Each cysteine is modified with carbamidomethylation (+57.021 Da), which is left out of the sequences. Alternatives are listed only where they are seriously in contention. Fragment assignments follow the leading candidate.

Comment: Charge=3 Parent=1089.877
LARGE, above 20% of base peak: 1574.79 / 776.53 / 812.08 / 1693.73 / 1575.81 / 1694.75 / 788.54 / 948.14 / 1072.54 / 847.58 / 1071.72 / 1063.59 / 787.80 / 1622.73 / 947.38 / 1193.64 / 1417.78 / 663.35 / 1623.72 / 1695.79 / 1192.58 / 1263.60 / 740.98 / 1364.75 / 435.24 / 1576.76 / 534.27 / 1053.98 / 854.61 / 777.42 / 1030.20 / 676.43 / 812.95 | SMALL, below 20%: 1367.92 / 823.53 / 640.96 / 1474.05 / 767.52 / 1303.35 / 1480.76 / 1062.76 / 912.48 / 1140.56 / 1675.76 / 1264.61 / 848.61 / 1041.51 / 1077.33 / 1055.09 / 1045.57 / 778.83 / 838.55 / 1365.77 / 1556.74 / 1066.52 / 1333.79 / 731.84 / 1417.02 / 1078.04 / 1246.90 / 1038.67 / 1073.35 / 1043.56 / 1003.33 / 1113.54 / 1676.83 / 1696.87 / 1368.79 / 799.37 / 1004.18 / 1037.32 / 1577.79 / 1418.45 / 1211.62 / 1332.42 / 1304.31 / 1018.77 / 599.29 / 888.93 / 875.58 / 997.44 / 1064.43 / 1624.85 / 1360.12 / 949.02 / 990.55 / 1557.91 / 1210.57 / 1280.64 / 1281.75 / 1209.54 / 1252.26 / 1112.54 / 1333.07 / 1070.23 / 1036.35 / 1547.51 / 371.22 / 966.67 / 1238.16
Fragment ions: 1574.79 (y14+), 776.53 (b19++ or y6+), 812.08 (b20++), 1693.73 (b21+), 1575.81 (y14+ M+1), 1694.75 (b21+ M+1), 847.58 (b21++), 1063.59 (b14-H2O+), 1622.73 (b20+), 663.35 (y5+), 1623.72 (b20+ M+1), 1192.58 (y10+), 1263.60 (y11+), 740.98 (b18++), 1364.75 (y12+), 435.24 (y3+), 534.27 (y4+), 1030.20 (y20++), 676.43 (b17++), 1367.92 (b31++), 823.53 (y15++), 767.52 (b19-H2O++ or b10+), 1303.35 (b30++), 1480.76 (b18+), 1675.76 (b21-H2O+), 1264.61 (y11+ M+1), 838.55 (b21-H2O++), 1365.77 (y12+ M+1), 1556.74 (y14-H2O+), 1038.67 (b25++), 1676.83 (b21-H2O+ M+1), 875.58 (y7+), 1064.43 (b14-H2O+ M+1), 990.55 (y8+), 1557.91 (y14-H2O+ M+1), 1280.64 (b16+), 1281.75 (b16+ M+1), 1209.54 (b15+), 1547.51 (b34++)
Suggested sequence: SGTGPAGPAAGTGVQAAEAAAPLTADSDVLEVLM[Oxidation]R
Match probability: 90%
Formula: C137H227N39O51S
Bonds covered: 15 of 34
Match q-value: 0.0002
Observed mass: 3266.609 Da
Residues the ladder does not order: S1-Q15, P22-L23, D26-S27, V29-L30, L33-M34

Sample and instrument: The sample originates from Chlamydomonas reinhardtii. Recorded for this sample: run type: fraction series; strain: UTEX 2337 (cell wall-less); material: whole cells; extract: nuclear extract (CelLytic PN kit); method: size exclusion fractionation (BioSep-SEC-s4000), Orbitrap Fusion; fraction: 14. Protease for the digest: trypsin. The fragment scans are low resolution (about ±0.5 m/z).